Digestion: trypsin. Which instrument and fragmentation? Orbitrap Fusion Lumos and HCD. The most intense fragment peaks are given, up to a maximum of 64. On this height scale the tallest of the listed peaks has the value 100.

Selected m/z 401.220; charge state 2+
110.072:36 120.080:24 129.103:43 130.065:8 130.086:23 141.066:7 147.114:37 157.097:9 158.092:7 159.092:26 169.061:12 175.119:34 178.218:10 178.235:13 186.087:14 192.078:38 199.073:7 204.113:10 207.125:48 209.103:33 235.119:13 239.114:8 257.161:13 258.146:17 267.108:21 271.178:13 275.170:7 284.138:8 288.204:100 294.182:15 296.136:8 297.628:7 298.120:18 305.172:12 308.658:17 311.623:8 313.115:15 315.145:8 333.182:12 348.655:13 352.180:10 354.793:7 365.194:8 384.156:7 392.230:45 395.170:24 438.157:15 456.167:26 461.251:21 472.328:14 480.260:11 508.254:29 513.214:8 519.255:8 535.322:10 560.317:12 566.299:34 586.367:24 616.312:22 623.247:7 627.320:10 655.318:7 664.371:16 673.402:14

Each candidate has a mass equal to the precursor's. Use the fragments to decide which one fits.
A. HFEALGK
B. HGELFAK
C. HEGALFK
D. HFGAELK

Option C. For the b and y ions, the match counts are 3 for A, 3 for B, 8 for C and 3 for D.

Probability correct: 0.95
Labelled peaks:
Imm-H: 110.072
Imm-F: 120.080
y1-H2O: 129.103
y1-NH3: 130.086
y1: 147.114
a2: 239.114
b2: 267.108
y2: 294.182
a3: 296.136
b4: 395.170
a5: 480.260
b5: 508.254
y5: 535.322
b6: 655.318
y6: 664.371